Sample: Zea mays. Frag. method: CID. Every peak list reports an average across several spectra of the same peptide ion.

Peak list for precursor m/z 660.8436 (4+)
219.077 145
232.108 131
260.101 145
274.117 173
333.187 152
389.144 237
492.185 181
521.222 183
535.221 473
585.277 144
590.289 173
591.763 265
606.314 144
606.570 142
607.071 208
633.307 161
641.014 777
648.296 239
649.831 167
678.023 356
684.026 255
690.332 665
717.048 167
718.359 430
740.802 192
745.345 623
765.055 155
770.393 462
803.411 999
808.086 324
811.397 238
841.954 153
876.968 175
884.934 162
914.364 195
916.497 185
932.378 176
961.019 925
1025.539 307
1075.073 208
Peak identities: 333.187: y2+, 648.296: y5+, 745.345: y6+, 876.968: y15++, 961.019: y17++, 641.014: y17+++, 1075.073: y19++, 717.048: y19+++, 770.393: y20+++, 808.086: y21+++, 606.314: y21++++, 219.077: b2+, 492.185: b4+, 1025.539: b19++, 684.026: b19+++, 232.108: int(C(cam)V-CO), 260.101: int(C(cam)V), 274.117: int(LC(cam)), 389.144: int(C(cam)VE), 606.570: y21++++ isotope
Possible sequences: {"SMLC(cam)VEPAAVERPITLKPGEEWK": "highly likely"}
Mods: carbamidomethylation on C4
Monoisotopic mass: 2639.3451 Da
Cleavages seen: 9 of 22
Stretches of unproven order: S1-M2, V5-E6, P7-A8, A9-K17, W22-K23